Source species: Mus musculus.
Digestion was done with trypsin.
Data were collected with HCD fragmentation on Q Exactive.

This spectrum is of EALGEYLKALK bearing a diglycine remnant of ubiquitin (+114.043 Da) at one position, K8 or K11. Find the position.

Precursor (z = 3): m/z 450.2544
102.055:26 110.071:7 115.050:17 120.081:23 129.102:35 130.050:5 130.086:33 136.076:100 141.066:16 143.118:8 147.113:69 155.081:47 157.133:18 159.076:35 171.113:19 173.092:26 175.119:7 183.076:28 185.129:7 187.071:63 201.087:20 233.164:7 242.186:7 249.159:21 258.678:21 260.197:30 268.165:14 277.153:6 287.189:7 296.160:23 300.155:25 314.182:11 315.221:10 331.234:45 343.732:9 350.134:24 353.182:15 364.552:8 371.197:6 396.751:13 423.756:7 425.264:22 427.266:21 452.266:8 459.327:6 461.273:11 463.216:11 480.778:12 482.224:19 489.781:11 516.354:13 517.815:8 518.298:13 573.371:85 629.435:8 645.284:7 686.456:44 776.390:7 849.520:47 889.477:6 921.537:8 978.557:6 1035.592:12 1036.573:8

The site that agrees with y1 at 147.113, y2 at 260.197 and y3 at 331.234 is K8 and not K11. The site is K8: EALGEYLK(gg)ALK.

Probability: 0.99
What each peak is: 102.055 is a1 | 129.102 is y1-H2O | 130.086 is y1-NH3 | 136.076 is immonium Y | 143.118 is internal-LG-CO | 147.113 is y1 | 157.133 is internal-AL-CO | 159.076 is internal-GE-CO | 171.113 is internal-LG | 173.092 is a2 | 183.076 is b2-H2O | 185.129 is internal-AL | 187.071 is internal-GE | 201.087 is b2 | 242.186 is y2-H2O | 249.159 is internal-YL-CO | 260.197 is y2 | 277.153 is internal-YL | 287.189 is y4^2 | 296.160 is b3-H2O | 300.155 is internal-LGE | 314.182 is internal-K(gg)A | 331.234 is y3 | 343.732 is y5^2 | 350.134 is internal-GEY | 353.182 is b4-H2O | 371.197 is b4 | 425.264 is y6^2 | 427.266 is internal-LK(gg)A | 463.216 is internal-LGEY | 480.778 is y7-H2O^2 | 482.224 is b5-H2O | 489.781 is y7^2 | 518.298 is y8^2 | 573.371 is y4 | 645.284 is b6-H2O | 686.456 is y5 | 776.390 is b7 | 849.520 is y6 | 978.557 is y7 | 1035.592 is y8